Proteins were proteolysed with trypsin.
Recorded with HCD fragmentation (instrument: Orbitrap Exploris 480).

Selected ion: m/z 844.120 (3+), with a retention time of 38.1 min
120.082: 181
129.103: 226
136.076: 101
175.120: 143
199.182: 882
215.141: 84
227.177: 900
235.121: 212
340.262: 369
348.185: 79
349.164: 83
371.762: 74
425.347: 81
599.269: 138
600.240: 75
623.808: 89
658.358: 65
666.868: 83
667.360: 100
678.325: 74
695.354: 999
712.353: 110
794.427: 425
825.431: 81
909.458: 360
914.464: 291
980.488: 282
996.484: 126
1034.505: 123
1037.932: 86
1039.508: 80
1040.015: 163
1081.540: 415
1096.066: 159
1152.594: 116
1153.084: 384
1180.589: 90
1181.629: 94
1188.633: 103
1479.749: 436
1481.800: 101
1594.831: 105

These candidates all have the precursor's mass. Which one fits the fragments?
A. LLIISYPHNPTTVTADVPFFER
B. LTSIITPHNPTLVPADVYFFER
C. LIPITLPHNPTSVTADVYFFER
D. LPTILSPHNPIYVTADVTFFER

A (LLIISYPHNPTTVTADVPFFER). Matched b and y ion counts: 15 for A, 2 for B, 4 for C and 1 for D.

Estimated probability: 0.99
Assignments: 175.120 is y1 | 695.354 is y5 | 348.185 is y5^2+ | 794.427 is y6 | 909.458 is y7 | 980.488 is y8 | 1081.540 is y9 | 1180.589 is y10 | 1479.749 is y13 | 914.464 is y16^2+ | 1039.508 is y18^2+ | 1096.066 is y19^2+ | 1152.594 is y20^2+ | 227.177 is b2 | 340.262 is b3 | 678.325 is y5-NH3 | 666.868 is b12-H2O^2+ | 667.360 is b12-NH3^2+ | 199.182 is a2 | 235.121 is int(PH) | 349.164 is int(PHN) | 120.082 is imm(F) | 136.076 is imm(Y) | 1040.015 is y18^2+ iso1